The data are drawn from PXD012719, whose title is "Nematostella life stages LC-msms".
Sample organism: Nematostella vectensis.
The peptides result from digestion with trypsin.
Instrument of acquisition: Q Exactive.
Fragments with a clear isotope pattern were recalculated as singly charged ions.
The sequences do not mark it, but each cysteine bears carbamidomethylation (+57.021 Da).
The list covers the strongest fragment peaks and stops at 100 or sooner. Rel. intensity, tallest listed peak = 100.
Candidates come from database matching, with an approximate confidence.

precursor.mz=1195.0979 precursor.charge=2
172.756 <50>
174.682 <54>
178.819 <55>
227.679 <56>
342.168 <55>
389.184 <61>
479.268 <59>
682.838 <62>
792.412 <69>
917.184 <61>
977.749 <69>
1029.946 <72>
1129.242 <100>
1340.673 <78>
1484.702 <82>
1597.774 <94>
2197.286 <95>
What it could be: {"VPVFYWLSGLTCTEQNFVTK": "toss-up, 60%", "anything else": "toss-up, 40%"}
Peak identities:
1340.67  y11
1484.70  y13
1597.77  y14
792.41  b6